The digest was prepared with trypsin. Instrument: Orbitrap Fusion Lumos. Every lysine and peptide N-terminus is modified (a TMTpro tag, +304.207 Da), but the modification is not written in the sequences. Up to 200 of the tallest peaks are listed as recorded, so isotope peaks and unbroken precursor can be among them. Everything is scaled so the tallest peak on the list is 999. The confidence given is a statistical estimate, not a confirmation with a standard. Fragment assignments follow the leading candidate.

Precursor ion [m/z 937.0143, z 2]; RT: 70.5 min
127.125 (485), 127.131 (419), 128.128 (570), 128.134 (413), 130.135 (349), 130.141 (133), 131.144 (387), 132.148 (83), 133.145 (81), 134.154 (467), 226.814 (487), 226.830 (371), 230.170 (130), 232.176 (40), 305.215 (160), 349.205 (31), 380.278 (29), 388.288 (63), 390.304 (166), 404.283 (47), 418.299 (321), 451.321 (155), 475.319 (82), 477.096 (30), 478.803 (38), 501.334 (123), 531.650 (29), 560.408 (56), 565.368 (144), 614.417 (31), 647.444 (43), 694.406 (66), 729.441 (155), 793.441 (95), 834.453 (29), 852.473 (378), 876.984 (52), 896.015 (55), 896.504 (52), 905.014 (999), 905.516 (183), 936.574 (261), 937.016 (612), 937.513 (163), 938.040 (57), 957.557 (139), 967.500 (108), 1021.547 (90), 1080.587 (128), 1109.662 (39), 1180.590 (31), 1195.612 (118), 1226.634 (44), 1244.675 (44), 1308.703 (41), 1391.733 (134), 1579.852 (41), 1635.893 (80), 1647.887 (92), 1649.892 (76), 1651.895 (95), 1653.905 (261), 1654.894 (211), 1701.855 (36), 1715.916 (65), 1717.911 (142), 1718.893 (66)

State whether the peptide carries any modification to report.
Yes; oxidation on M2.

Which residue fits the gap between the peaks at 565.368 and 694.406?
Observed difference: 129.038. Matching residue: glutamate (E). Residue mass: 129.043.

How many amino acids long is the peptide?
Its length is 11 residues.

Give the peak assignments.
451.321 y1 +K, 565.368 y2 +N, 694.406 y3 +E, 852.473 y5 +GT, 967.500 y6 +D, 1080.587 y7 +L, 1195.612 y8 +D, 1308.703 y9 +I, 418.299 b1 +I, 793.441 b4 +M[Oxidation]ID, 1021.547 b6 +LD, 1391.733 y10-64, 501.334 b2-64, 614.417 b3-64, 957.557 b6-64, 1244.675 b9-64, 390.304 a1, 905.014 p-64^2+, 937.016 p^2+, 305.215 whole tag, 127.125 tag reporter, 127.131 tag reporter, 128.128 tag reporter, 128.134 tag reporter, 130.135 tag reporter, 130.141 tag reporter, 131.144 tag reporter, 132.148 tag reporter, 133.145 tag reporter, 134.154 tag reporter, 905.516 p-64^2+ iso1, 937.513 p^2+ iso1

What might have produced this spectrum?
IM[Oxidation]IDLDGTENK 99%

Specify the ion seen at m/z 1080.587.
The identity of the m/z 1080.587 peak is y7: the last 7 residues (LDGTENK), charge 1+.

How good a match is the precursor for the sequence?
By calculation the m/z is 937.0153, which means an error of -1.0 ppm.

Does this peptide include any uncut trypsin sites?
It has none.

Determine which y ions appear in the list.
y1, y2, y3, y5, y6, y7, y8 and y9.